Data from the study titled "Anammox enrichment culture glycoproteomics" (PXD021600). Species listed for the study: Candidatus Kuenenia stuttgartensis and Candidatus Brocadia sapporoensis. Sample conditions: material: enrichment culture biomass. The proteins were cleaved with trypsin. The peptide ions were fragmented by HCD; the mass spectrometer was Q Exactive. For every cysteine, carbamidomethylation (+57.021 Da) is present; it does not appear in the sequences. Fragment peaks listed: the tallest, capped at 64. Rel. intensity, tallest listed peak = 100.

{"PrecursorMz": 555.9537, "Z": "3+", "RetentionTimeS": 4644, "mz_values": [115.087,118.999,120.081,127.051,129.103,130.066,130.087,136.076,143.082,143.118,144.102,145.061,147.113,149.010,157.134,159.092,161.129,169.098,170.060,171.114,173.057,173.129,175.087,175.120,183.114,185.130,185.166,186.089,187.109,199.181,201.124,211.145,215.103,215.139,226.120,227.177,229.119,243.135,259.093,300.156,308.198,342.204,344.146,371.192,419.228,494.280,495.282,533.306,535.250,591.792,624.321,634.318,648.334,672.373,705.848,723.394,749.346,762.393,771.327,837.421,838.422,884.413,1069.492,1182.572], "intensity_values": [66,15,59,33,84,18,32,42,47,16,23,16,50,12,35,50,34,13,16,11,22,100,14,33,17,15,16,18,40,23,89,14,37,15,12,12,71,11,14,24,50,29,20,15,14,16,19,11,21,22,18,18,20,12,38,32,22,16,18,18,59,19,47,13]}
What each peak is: y1 = 147.113 | y4 = 419.228 | y6 = 634.318 | y7 = 771.327 | y8 = 884.413 | y10 = 1069.492 | y10 2+ = 535.250 | y11 = 1182.572 | y11 2+ = 591.792 | y12 2+ = 648.334 | y13 2+ = 705.848 | y14 2+ = 762.393 | b2 = 143.082 | b4 = 371.192 | y1-H2O = 129.103 | y1-NH3 = 130.087 | a2 = 115.087 | internal-AID = 300.156 | internal-IDL = 342.204
Best hit: AAIDLLGQIDSQSGQK with a sodium ion in place of a proton (+21.982 Da) (unlocalised)
Conf.: highly likely, 90%
Species: Kuenenia stuttgartiensis